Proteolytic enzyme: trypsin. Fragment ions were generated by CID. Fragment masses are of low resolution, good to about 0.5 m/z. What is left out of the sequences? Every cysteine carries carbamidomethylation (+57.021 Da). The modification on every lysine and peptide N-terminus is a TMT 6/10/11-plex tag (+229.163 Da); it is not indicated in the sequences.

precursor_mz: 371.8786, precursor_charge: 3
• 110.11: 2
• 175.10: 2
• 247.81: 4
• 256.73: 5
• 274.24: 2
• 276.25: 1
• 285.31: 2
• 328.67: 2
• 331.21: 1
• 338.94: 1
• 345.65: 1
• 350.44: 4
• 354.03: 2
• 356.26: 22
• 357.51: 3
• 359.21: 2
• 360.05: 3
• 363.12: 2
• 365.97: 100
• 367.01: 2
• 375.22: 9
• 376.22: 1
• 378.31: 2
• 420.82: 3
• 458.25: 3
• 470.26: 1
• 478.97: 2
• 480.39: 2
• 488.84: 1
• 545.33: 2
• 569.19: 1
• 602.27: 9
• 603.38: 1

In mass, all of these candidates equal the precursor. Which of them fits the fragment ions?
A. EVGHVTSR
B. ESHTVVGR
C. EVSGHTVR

C; EVSGHTVR. Count the b and y ions that match: 8 for A, 5 for B and 14 for C.

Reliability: confident, 99%
Peak identities: 274.24 y2, 375.22 y3, 256.73 y4^2, 285.31 y5^2, 359.21 b1, 458.25 b2, 602.27 b4, 420.82 b6^2, 247.81 y4-18^2, 365.97 parent-18^3, 376.22 y3 isotope, 603.38 b4 isotope